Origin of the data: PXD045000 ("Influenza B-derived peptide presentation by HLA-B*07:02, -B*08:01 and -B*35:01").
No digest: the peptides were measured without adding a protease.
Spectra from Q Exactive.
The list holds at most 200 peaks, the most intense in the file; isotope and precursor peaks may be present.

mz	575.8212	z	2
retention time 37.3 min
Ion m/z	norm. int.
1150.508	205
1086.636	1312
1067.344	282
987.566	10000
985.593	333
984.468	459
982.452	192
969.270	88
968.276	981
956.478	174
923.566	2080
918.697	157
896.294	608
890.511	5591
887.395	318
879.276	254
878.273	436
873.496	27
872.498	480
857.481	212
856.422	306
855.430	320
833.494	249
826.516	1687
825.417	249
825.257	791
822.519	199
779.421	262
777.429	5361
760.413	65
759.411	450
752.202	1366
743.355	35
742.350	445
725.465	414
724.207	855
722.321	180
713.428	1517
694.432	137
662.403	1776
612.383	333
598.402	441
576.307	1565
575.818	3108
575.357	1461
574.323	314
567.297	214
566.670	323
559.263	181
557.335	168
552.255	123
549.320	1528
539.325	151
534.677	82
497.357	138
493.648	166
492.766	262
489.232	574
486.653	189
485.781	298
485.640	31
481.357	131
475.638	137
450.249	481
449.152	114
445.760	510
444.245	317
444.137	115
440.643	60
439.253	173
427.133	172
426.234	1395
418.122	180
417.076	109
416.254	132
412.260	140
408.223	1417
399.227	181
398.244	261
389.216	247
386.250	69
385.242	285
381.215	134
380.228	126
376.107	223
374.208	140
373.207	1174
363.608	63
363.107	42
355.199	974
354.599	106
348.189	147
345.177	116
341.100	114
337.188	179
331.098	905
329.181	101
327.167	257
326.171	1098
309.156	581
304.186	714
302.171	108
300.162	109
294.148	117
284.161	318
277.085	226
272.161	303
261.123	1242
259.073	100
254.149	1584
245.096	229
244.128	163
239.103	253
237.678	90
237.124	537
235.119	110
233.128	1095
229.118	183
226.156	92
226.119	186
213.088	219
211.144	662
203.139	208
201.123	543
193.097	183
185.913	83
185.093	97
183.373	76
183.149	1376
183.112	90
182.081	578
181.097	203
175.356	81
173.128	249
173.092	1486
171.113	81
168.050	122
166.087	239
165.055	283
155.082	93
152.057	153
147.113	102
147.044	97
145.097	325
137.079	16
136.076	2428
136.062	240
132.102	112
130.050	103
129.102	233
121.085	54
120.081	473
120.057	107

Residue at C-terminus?
M, methionine.

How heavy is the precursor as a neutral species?
1149.628 Da, where the mass equals 2 times (m/z − 1.00728).

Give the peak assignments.
imm Y = 136.076, imm Y M+1 = 137.079, internal PL-CO = 183.149, internal LD-CO = 201.123, internal PL = 211.144, internal LD = 229.118, a2 = 233.128, b2 = 261.123, y2 = 294.148, internal PLD = 326.171, y3-CH4SO = 386.250, y6++ = 389.216, internal PLDI = 439.253, y7++ = 445.760, y3 = 450.249, b4 = 489.232, internal IVRK = 497.357, y4 = 549.320, precursor++ = 575.818, y5-CH4SO = 598.402, y5 = 662.403, y6-CH4SO = 713.428, y6-H2O = 759.411, y6-H2O M+1 = 760.413, y6 = 777.429, y7-CH4SO = 826.516, b7 = 857.481, y7-H2O = 872.498, y7-H2O M+1 = 873.496, y7 = 890.511, y8-CH4SO = 923.566, y8 = 987.566

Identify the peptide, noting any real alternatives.
YPLDIVRKM[+15.9949]
How sure: very likely, 95%

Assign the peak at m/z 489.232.
m/z 489.232: b4, the first 4 residues (YPLD), charge 1+.

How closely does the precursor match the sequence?
The expected m/z is 575.8181, making the error +5.4 ppm.

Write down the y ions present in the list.
y2, y3, y4, y5, y6, y7 and y8.

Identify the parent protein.
Tyrosine-protein phosphatase non-receptor type 3 (PTPN3, P26045), residues 869 to 877.